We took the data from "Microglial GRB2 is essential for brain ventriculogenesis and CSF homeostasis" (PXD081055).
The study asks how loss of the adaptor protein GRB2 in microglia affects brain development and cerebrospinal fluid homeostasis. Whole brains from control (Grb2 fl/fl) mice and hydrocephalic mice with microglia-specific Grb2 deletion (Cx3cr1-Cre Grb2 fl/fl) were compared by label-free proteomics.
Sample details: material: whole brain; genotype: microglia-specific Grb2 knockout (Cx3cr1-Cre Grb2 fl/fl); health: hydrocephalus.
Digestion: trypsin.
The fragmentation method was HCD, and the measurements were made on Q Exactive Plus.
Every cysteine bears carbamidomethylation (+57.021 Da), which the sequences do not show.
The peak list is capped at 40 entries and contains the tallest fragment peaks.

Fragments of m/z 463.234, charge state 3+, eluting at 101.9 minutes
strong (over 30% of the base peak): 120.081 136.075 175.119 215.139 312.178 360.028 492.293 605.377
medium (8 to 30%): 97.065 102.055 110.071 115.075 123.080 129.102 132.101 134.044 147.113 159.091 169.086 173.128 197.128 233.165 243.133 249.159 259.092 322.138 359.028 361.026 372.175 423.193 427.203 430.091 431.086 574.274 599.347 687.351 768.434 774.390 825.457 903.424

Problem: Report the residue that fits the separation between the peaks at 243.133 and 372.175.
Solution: A gap of 129.042 fits glutamate (E), residue mass 129.043.

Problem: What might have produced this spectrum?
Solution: {"LEEIESLFDHR": "high"}

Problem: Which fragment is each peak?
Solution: y1 (175.119) | y2 (312.178) | y3 (427.203) | y4 (574.274) | y5 (687.351) | y6 (774.390) | y7 (903.424) | b2 (243.133) | b3 (372.175) | a2 (215.139) | EE internal (259.092) | imm. E (102.055) | imm. H (110.071) | imm. F (120.081)
Likely interfering peptide: TGYLGFLR (2+, m/z 463.76): b3 (322.138) | y4 (492.293) | y5 (605.377) | y6 (768.434) | y7 (825.457)